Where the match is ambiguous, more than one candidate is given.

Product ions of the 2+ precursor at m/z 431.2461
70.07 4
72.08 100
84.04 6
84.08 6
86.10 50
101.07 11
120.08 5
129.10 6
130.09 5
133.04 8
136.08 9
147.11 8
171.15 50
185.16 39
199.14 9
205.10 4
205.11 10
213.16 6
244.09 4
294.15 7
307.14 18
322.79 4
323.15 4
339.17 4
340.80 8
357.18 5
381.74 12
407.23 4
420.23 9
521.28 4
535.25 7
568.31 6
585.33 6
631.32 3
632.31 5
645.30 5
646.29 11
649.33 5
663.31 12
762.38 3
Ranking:
- LVQNIM[Oxidation]K [very strong, 99%]
PTMs: oxidation on M6; Molecular formula: C37H68N10O11S; Precursor error: -1.5 ppm; Share of listed intensity explained: 55%; Cleavages seen: 5 of 6; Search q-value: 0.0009; Protein: Cysteine desulfurase (Nfs1, Q9Z1J3); Taxon: Mus musculus; Neutral mass: 860.478 Da
Marked peaks:
70.07 4 n/a
72.08 100 V immonium
84.04 6 Q-NH3 immonium
84.08 6 K-NH3 immonium
86.10 50 L/I immonium
101.07 11 Q immonium
120.08 5 n/a
129.10 6 y1-H2O
130.09 5 y1-NH3
133.04 8 n/a
136.08 9 n/a
147.11 8 y1
171.15 50 n/a
185.16 39 a2
199.14 9 n/a
205.10 4 n/a
205.11 10 n/a
213.16 6 b2
244.09 4 n/a
294.15 7 y2
307.14 18 n/a
322.79 4 n/a
323.15 4 n/a
339.17 4 n/a
340.80 8 n/a
357.18 5 n/a
381.74 12 n/a
407.23 4 y3
420.23 9 n/a
521.28 4 y4
535.25 7 n/a
568.31 6 n/a
585.33 6 y5-CH4SO
631.32 3 n/a
632.31 5 y5-NH3
645.30 5 n/a
646.29 11 n/a
649.33 5 y5
663.31 12 n/a
762.38 3 n/a
Likely co-fragmented peptide: VVQDLC[Carbamidomethyl]K [z=2] - b2 at 199.14, y2 at 307.14, y3 at 420.23, y4 at 535.25, y5 at 663.31, y6 at 762.38

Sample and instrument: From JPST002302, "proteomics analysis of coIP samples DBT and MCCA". organism=Mus musculus. Experimental condition: treatment: IgG control pull-down. The protease here was trypsin. The fragmentation method was HCD, and the measurements were made on Q Exactive.